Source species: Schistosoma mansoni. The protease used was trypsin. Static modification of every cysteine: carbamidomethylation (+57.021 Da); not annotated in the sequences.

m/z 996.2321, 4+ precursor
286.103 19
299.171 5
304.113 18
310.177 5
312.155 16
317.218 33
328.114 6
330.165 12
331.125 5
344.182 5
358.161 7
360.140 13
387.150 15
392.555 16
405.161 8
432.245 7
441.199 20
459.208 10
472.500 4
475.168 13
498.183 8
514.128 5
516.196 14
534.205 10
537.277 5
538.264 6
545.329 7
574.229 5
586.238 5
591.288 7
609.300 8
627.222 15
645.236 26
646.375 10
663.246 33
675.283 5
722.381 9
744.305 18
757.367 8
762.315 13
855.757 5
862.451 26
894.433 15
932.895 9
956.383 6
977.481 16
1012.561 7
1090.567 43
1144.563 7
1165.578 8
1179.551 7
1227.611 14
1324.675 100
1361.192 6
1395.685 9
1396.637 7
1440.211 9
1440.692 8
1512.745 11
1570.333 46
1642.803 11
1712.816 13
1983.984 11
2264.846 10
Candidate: TSDTEEVTEISAGDLAEIHSAIAESTPHLDSETIDGLK - 99%
PTMs: none | Molecular formula: C167H269N43O69 | Matched intensity: 65% | Backbone bonds with an ion: 18 of 37 | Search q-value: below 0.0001 | Observed mass: 3980.899 Da
Matched peaks: 286.10 b3-H2O; 304.11 b3; 312.16 internal-EVT-H2O; 317.22 y3; 330.17 internal-EVT; 331.13 internal-SAGD; 344.18 internal-TEI; 358.16 internal-EEV; 360.14 internal-TEE; 387.15 b4-H2O; 405.16 b4; 432.25 y4; 459.21 internal-TEEV; 475.17 internal-DTEE; 516.20 b5-H2O; 534.21 b5; 537.28 y10-NH3^2; 545.33 y5; 645.24 b6-H2O; 646.38 y6; 663.25 b6; 744.31 b7-H2O; 762.32 b7; 862.45 y8; 977.48 y9; 1090.57 y10; 1227.61 y11; 1324.68 y12; 1395.69 y27^2; 1512.75 y14; 1712.82 y16; 1983.98 y19